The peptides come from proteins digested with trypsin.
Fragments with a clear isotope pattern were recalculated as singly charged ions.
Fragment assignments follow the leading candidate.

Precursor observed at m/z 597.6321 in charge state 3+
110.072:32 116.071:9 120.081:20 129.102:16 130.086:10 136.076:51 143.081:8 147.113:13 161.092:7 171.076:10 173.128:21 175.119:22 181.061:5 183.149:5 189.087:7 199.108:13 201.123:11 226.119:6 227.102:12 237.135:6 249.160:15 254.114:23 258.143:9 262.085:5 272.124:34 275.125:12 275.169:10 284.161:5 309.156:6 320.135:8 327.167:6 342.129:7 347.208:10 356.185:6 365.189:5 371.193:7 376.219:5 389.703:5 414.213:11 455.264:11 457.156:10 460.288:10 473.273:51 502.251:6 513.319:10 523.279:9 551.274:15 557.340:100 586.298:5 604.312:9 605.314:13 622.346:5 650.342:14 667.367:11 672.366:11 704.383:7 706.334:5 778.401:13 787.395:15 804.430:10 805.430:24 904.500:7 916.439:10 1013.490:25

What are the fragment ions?
175.119 y(1) +R | 460.288 y(4) +LAT | 557.340 y(5) +P | 672.366 y(6) +D | 787.395 y(7) +D | 916.439 y(8) +E | 1013.490 y(9) +P | 414.213 b(3) +YLH | 551.274 b(4) +H | 650.342 b(5) +V | 778.401 b(6) +Q | 389.703 b(6)++ | 249.160 a(2) | 523.279 a(4) | 622.346 a(5) | 199.108 int. PE-CO | 226.119 int. QP | 227.102 int. PE | 237.135 int. HV | 275.125 int. HH | 342.129 int. PED | 457.156 int. PEDD | 502.251 int. HHVQ | 110.072 immonium H | 136.076 immonium Y

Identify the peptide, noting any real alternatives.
{"YLHHVQPEDDPLATR": "firm, 99%"}

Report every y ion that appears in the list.
y1, y4, y5, y6, y7, y8 and y9.

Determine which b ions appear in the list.
b3, b4, b5 and b6.